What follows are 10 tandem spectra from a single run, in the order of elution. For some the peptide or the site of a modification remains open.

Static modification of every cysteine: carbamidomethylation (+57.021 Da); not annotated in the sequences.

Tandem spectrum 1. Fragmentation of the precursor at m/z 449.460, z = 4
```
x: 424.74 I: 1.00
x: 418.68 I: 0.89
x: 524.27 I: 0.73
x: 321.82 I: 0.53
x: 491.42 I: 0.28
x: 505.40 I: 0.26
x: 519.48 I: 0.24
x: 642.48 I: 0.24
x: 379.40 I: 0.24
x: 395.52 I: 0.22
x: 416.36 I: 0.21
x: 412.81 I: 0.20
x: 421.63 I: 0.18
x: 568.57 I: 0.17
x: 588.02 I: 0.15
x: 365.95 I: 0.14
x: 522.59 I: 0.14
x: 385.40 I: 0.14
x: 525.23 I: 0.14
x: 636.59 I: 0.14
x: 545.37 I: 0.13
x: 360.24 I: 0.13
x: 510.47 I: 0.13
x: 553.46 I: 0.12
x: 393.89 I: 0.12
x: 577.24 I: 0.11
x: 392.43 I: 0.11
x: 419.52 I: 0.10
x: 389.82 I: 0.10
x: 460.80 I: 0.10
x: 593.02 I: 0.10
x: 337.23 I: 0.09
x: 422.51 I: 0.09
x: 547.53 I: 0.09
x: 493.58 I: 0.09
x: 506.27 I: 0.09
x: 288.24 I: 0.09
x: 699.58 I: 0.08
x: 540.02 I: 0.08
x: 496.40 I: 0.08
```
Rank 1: HGEAEPHGGHSGPELQR, 0.99
Explained peaks:
- y12^3+, 424.74
- b5, 524.27
- b10^2+, 505.40
- y10^2+, 519.48
- y5, 642.48
- y3, 416.36
- y11^2+, 588.02
- b5 13C, 525.23
- y12^2+, 636.59
- y4, 545.37
- b12^2+, 577.24
- y6, 699.58
- b11-H2O^2+, 540.02

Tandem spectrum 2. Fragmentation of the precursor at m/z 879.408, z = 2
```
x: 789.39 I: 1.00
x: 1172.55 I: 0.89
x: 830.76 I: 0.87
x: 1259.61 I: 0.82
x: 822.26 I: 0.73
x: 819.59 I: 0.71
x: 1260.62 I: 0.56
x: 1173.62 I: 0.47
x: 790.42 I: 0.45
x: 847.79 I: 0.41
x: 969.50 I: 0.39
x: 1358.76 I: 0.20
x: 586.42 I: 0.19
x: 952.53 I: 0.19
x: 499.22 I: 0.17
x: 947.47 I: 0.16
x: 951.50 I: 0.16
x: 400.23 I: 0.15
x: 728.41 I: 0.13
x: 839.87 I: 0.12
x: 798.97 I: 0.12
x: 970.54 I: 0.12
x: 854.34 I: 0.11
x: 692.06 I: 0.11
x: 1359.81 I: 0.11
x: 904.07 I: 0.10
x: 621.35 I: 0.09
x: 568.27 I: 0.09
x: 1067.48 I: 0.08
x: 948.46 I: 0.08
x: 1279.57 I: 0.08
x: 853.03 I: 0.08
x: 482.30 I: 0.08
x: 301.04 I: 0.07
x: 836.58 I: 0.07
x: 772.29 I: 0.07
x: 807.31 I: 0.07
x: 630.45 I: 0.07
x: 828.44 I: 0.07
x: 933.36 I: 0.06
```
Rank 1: N(+0.98)GQVVSPQSAPACAENK, 0.70 / NGQ(+0.98)VVSPQSAPACAENK, 0.20
Explained peaks, taking the likeliest candidate:
- y7, 789.39
- y11, 1172.55
- y12, 1259.61
- y16^2+, 822.26
- y12 13C, 1260.62
- y11 13C, 1173.62
- y7 13C, 790.42
- b10, 969.50
- y13, 1358.76
- b6, 586.42
- b10-NH3, 952.53
- b5, 499.22
- y9, 947.47
- b10-H2O, 951.50
- b4, 400.23
- b10 13C, 970.54
- y13 13C, 1359.81
- y5, 621.35
- b6-H2O, 568.27
- y9 13C, 948.46
- b13-H2O, 1279.57
- b5-NH3, 482.30
- b3, 301.04
- y7-NH3, 772.29
- y12^2+, 630.45

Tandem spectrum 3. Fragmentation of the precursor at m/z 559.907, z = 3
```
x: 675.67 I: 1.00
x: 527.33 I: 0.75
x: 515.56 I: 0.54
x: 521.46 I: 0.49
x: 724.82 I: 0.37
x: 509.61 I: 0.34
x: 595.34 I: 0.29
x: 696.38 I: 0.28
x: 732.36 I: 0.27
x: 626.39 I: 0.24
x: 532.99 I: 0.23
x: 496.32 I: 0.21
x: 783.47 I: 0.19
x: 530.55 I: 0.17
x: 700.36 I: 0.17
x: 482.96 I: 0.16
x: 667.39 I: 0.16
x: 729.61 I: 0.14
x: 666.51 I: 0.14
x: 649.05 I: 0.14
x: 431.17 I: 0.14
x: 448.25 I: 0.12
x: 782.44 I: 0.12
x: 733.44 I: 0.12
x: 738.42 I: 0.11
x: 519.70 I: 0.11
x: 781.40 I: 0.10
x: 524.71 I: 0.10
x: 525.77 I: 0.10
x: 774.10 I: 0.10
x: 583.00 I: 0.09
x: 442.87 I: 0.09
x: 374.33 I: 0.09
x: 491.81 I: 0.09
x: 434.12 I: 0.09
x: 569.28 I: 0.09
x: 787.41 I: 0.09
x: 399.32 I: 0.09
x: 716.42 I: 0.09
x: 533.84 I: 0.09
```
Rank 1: NDVS(+79.97)RENSTVDFSK, 0.85 / NDVSRENS(+79.97)TVDFSK, 0.05
Explained peaks, taking the likeliest candidate:
- y11^2+, 675.67
- prec-H3PO4^3+, 527.33
- y12^2+, 724.82
- y5, 595.34
- y6, 696.38
- y4, 496.32
- y7, 783.47
- b7^2+, 448.25
- y13^2+, 782.44
- b6, 781.40
- b8-H3PO4^2+, 442.87
- b8^2+, 491.81
- b7-H3PO4^2+, 399.32

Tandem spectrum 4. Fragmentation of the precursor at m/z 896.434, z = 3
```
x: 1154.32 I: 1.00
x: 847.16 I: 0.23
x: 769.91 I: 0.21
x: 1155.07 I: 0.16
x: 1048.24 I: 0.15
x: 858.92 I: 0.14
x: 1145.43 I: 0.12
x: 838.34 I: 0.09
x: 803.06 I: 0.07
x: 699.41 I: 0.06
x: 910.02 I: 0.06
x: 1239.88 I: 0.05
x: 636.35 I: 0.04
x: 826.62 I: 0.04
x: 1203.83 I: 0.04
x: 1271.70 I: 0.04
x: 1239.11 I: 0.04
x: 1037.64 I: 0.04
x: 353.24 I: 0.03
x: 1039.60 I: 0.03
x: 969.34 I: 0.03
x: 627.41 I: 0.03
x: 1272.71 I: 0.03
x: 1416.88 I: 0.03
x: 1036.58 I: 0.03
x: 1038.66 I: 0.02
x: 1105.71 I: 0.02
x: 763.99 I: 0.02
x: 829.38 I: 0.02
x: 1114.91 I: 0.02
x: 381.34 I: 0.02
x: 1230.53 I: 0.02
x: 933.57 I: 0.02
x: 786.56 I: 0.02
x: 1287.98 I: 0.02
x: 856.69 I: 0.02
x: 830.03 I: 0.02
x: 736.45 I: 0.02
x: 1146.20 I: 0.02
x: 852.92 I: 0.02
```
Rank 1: IPAVPN(+0.98)GTAAHGEAEPHGGHSGPELQR, 0.90
Explained peaks:
- y23^2+, 1154.32
- y23^3+, 769.91
- y21^2+, 1048.24
- y26^3+, 858.92
- y23-H2O^2+ or y23-NH3^2+, 1145.43
- y24^3+, 803.06
- y6, 699.41
- y24^2+, 1203.83
- y12, 1271.70
- y25^2+, 1239.11
- y10, 1037.64
- y19^2+, 969.34
- y12 13C, 1272.71
- b15, 1416.88
- y10 13C, 1038.66
- y22^2+, 1105.71
- y16^2+, 829.38
- b4, 381.34
- y18^2+, 933.57
- y7, 786.56

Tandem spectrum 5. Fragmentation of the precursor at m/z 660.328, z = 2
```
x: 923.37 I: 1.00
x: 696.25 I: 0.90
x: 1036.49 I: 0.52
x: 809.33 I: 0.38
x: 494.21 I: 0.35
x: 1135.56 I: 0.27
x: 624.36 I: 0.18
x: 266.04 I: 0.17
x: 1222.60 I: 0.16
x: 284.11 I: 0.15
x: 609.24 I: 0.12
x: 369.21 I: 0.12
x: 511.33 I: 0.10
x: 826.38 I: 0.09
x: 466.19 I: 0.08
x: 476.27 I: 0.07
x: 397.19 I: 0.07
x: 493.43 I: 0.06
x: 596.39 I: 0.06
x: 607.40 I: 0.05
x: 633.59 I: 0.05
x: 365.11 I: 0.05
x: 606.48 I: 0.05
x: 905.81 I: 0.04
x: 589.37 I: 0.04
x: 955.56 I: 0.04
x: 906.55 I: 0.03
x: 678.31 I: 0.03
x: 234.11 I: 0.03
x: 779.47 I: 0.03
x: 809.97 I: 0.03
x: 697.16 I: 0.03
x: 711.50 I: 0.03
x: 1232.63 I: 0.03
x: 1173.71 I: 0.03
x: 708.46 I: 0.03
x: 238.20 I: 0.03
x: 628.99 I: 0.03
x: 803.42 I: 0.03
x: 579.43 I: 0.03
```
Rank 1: PSVINISDEMSK, 0.99
Explained peaks:
- y8, 923.37
- y6, 696.25
- y9, 1036.49
- y7, 809.33
- y4, 494.21
- y10, 1135.56
- b6, 624.36
- b3-H2O, 266.04
- y11, 1222.60
- b3, 284.11
- y5, 609.24
- a4, 369.21
- b5, 511.33
- b8, 826.38
- y4-H2O, 476.27
- b4, 397.19
- a6, 596.39
- b6-NH3, 607.40
- y3, 365.11
- b6-H2O, 606.48
- b9, 955.56
- y6-H2O, 678.31
- y2, 234.11
- y6 13C, 697.16
- b7, 711.50
- b11, 1173.71

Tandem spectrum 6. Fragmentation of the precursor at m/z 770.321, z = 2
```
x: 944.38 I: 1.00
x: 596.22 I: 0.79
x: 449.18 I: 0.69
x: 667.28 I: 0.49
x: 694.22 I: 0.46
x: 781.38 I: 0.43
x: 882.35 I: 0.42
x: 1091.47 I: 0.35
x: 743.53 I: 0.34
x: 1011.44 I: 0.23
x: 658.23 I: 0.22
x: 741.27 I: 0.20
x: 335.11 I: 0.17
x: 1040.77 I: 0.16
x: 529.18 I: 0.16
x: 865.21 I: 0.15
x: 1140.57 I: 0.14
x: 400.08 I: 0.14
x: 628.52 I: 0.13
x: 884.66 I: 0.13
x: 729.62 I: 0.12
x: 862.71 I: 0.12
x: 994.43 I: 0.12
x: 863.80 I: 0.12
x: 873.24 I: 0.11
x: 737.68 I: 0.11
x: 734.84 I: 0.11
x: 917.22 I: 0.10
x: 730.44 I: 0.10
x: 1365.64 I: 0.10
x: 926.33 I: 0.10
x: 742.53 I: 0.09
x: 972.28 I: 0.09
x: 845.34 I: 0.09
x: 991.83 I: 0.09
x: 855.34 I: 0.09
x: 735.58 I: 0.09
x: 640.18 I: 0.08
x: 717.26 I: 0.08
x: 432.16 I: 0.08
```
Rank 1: (+27.99)-ELEEETNAFNCR, 0.90
Explained peaks:
- b8, 944.38
- y4, 596.22
- y3, 449.18
- y5, 667.28
- y6, 781.38
- y7, 882.35
- b9, 1091.47
- y8, 1011.44
- b5, 658.23
- b6-H2O, 741.27
- y2, 335.11
- b4, 529.18
- y9, 1140.57
- b3, 400.08
- y8-NH3, 994.43
- b7, 873.24
- b11 or y11-NH3, 1365.64
- b8-H2O, 926.33
- a7, 845.34
- b7-H2O, 855.34
- b5-H2O, 640.18
- y3-NH3, 432.16

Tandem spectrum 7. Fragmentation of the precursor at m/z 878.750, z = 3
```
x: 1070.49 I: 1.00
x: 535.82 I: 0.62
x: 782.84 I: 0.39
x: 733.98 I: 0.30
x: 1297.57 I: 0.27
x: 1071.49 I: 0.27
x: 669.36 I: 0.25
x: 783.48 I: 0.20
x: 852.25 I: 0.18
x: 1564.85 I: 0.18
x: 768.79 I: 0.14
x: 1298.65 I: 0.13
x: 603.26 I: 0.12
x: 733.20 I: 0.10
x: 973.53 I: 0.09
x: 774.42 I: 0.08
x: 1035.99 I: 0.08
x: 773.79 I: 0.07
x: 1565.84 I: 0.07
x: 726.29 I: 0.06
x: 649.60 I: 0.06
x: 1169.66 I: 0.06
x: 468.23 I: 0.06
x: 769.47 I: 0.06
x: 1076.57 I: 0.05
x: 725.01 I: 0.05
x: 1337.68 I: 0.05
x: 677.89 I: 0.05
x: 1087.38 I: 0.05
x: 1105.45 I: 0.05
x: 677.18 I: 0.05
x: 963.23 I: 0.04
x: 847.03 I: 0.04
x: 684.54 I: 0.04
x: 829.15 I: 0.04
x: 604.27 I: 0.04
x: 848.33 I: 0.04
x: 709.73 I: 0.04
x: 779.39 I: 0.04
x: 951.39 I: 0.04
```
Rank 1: LTRES(+79.97)GTDFPIPAVPPGTDPETEK, 0.40 / LTRESGT(+79.97)DFPIPAVPPGTDPETEK, 0.25 / LT(+79.97)RESGTDFPIPAVPPGTDPETEK, 0.25
Explained peaks, taking the likeliest candidate:
- y10, 1070.49
- y10^2+, 535.82
- b14^2+ or b15-H3PO4^2+, 782.84
- b11, 1297.57
- y10 13C, 1071.49
- y13^2+, 669.36
- b14, 1564.85
- b11 13C, 1298.65
- y5, 603.26
- b13^2+, 733.20
- y9, 973.53
- b14 13C, 1565.84
- y14^2+, 726.29
- y11, 1169.66
- y13, 1337.68
- b9, 1087.38
- b13-H3PO4^2+, 684.54
- y5 13C, 604.27
- y16^2+, 848.33

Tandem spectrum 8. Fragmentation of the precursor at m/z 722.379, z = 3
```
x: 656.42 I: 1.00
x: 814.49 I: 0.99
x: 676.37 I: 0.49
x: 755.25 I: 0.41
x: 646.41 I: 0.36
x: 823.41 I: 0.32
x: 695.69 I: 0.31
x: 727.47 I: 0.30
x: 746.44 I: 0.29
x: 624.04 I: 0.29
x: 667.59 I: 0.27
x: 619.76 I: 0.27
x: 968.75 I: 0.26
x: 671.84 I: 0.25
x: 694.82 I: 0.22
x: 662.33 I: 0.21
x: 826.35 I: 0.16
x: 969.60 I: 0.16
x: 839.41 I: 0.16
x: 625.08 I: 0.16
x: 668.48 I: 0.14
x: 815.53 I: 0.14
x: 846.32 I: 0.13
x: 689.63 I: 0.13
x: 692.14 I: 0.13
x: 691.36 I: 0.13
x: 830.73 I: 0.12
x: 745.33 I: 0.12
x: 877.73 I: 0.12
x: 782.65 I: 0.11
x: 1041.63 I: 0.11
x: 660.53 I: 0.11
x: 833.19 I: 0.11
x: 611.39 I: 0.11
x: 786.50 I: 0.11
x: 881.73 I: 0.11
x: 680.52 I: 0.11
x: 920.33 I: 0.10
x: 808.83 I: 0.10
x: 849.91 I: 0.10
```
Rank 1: DHSSLALVQN(+0.98)GDISAPSAILR, 0.85 / DHSSLALVQ(+0.98)NGDISAPSAILR, 0.05
Explained peaks, taking the likeliest candidate:
- y6, 656.42
- y8, 814.49
- b13^2+, 676.37
- b15^2+, 755.25
- b8, 823.41
- y7, 727.47
- b12^2+, 619.76
- y13^2+, 671.84
- y8 13C, 815.53

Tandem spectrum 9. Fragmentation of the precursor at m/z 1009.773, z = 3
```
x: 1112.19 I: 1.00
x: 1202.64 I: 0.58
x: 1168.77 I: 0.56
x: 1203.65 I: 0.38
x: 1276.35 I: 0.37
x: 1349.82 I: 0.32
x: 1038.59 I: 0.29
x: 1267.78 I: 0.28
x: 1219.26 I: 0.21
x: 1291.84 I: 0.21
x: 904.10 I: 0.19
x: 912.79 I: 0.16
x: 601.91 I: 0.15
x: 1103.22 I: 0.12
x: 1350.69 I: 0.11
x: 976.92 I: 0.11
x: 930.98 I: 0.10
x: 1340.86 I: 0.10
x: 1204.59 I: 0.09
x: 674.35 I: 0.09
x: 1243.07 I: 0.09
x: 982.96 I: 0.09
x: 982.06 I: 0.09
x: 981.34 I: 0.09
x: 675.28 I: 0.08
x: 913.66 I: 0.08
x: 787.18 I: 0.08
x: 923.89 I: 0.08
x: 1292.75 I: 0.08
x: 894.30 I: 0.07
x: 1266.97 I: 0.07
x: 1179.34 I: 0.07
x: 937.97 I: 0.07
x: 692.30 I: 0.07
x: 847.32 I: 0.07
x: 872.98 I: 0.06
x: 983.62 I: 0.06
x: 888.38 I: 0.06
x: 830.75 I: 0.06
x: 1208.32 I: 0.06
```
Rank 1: (+27.99)-STLM(+15.99)NTLFNTTFETEEASHHEECVR, 0.20 / S(+27.99)TLM(+15.99)NTLFNTTFETEEASHHEECVR, 0.10 / ST(+27.99)LM(+15.99)NTLFNTTFETEEASHHEECVR, 0.05
Explained peaks, taking the likeliest candidate:
- y18^2+, 1112.19
- y19^2+ or b20^2+, 1168.77
- y21^2+, 1276.35
- y22^2+, 1349.82
- y17^2+, 1038.59
- y20^2+, 1219.26
- y18-H2O^2+, 1103.22
- y15^2+, 930.98
- b6-H2O or y5-H2O, 674.35
- y16^2+, 981.34
- y21-H2O^2+, 1266.97
- y23^3+, 937.97

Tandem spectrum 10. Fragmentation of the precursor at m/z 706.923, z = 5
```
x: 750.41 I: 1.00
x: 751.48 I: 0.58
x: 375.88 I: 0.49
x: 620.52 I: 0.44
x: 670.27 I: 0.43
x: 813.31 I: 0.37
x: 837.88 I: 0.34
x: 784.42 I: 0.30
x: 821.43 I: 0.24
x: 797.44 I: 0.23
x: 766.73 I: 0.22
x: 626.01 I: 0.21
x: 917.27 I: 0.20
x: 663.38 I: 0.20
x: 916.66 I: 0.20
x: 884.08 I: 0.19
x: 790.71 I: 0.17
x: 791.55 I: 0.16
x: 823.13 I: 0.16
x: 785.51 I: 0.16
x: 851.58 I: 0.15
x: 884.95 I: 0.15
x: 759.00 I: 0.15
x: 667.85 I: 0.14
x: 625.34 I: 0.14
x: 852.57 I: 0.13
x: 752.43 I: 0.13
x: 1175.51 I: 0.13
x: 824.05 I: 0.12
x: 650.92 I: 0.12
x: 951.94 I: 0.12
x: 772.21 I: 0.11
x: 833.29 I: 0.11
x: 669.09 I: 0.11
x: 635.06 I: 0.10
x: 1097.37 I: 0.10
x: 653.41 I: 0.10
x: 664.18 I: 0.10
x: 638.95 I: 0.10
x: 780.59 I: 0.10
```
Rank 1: SPWGKLDPYDS(+79.97)SEDDKEYVGFATLPNQVHR, 0.30 / SPWGKLDPYDSS(+79.97)EDDKEYVGFATLPNQVHR, 0.30 / S(+79.97)PWGKLDPYDSSEDDKEYVGFATLPNQVHR, 0.20
Explained peaks, taking the likeliest candidate:
- y6, 750.41
- y6 13C, 751.48
- y6^2+, 375.88
- y11^2+, 620.52
- y12^2+, 670.27
- b15-H3PO4^2+, 837.88
- b7, 784.42
- y23^3+, 916.66
- b7 13C, 785.51
- b18^2+ or b19-H3PO4^2+, 1097.37
- y5, 653.41
- b14-H3PO4^2+, 780.59

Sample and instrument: Organisms in this study: Mus musculus and Rattus norvegicus. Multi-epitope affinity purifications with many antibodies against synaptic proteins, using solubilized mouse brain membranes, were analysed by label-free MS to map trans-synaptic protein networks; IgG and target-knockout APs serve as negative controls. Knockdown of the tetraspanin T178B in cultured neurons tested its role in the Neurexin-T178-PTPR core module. Sample conditions: material: brain membrane fraction; treatment: affinity purification with anti-TAFA2; method: Orbitrap Elite, CID top10. enzyme=trypsin. MS/MS fragmentation: CID. Fragment masses are of low resolution, good to about 0.5 m/z.